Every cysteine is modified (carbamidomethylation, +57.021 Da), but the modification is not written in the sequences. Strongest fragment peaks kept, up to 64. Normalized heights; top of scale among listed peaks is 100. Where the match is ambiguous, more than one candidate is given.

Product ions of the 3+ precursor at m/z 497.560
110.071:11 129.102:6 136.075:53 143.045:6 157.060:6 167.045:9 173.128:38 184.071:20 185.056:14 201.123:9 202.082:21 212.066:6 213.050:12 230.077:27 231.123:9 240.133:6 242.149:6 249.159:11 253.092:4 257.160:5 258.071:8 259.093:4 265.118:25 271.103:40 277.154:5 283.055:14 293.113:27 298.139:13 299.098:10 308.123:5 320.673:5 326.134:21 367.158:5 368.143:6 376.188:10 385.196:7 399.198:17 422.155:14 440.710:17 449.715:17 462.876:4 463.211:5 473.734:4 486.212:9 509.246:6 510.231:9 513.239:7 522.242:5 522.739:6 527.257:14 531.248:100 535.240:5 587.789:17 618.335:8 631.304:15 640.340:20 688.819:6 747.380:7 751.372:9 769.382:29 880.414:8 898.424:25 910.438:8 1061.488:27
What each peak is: Imm-H 110.071; Imm-Y 136.075; internal-SI-CO 173.128; internal-SI 201.123; a2 202.082; b2-H2O 212.066; b2-NH3 213.050; b2 230.077; internal-LQ 242.149; internal-IY-CO 249.159; y2-H2O 253.092; internal-QK 257.160; internal-EE 259.093; internal-YE-CO 265.118; y2 271.103; internal-IY 277.154; internal-YE 293.113; b3-H2O 299.098; y5++ 320.673; y6-H2O++ 376.188; y6++ 385.196; y3 399.198; internal-YEE 422.155; y7-H2O++ 440.710; y7++ 449.715; y4-H2O 509.246; y4-NH3 510.231; y8-H2O++ 522.242; y8-NH3++ 522.739; y4 527.257; y8++ 531.248; internal-IYEE 535.240; y9++ 587.789; y10++ 631.304; y5 640.340; y11++ 688.819; y6-H2O 751.372; y6 769.382; y7-H2O 880.414; y7 898.424; y8 1061.488
Leading candidate: NDSIYEELQKHD 0.90
Mods: none | Formula: C63H95N17O25 | Calculated monoisotopic mass: 1489.6685 Da | Share of listed intensity explained: 78% | Cleavages seen: 10 of 11 | Source protein: Bis(5'-adenosyl)-triphosphatase (FHIT, P49789) | Organism: Homo sapiens | Neutral mass: 1489.658 Da | Residues the ladder does not order: H11-D12

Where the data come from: Sample organism: Homo sapiens. Acquired with HCD fragmentation.